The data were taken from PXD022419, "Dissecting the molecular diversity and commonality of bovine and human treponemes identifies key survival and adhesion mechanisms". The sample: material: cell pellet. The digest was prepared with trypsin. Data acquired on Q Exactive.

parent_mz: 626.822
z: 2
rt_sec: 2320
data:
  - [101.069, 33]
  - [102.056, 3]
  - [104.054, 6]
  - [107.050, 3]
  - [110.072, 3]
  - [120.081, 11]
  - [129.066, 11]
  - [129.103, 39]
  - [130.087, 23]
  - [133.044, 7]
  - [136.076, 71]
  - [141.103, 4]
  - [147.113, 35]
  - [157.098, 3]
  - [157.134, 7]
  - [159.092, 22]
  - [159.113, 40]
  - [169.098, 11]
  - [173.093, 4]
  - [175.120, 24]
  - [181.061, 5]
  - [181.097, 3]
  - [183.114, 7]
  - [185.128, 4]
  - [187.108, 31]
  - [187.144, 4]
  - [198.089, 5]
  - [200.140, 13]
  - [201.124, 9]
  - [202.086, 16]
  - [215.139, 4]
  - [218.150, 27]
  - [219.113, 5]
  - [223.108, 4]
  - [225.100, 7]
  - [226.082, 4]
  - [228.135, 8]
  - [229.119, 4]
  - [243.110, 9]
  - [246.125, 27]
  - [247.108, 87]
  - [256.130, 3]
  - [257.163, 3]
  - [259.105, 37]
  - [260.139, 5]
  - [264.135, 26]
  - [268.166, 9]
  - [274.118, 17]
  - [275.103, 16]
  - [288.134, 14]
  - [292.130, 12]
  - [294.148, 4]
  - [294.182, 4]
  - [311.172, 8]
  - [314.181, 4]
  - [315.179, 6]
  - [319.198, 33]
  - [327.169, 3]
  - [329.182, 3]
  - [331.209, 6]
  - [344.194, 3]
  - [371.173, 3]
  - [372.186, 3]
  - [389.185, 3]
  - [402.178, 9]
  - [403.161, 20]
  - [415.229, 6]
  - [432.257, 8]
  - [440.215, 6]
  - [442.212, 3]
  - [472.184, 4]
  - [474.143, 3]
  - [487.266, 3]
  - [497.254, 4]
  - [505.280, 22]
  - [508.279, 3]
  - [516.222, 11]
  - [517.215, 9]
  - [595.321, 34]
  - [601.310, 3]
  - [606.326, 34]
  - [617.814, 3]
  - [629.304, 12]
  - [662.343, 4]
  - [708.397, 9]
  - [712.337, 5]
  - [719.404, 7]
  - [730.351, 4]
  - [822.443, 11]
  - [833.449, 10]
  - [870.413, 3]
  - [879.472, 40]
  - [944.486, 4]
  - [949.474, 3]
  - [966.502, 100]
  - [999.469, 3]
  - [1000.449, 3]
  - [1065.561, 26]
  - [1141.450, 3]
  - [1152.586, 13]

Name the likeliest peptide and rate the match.
* QYQNITWTAK (firm)

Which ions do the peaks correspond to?
imm(Y) 136.076
y1-H2O 129.103
y1 147.113
y5 606.326
y3 319.198
a1 101.069
y2 218.150
a2 264.135
y1-NH3 130.087
imm(W) 159.092
y4 505.280
b3-NH3 403.161
b2-H2O 274.118
b2-NH3 275.103
y2-H2O 200.140
b2 292.130
b5-H2O 629.304
b4-H2O 516.222
y7 833.449
b3-H2O 402.178
y2-NH3 201.124
NIT-H2O internal 311.172
y6 719.404
y8-NH3 944.486
b6-H2O 730.351
TWT internal 389.185
TWT-H2O internal 371.173
p-H2O²⁺ 617.814
NIT internal 329.182
y4-H2O 487.266
Probable second peptide in the scan: VSVSGNIYTGVR (2+, m/z 626.34): y1 175.120, b2 187.108, y3 331.209, y4 432.257, y5 595.321, y8 879.472, y9 966.502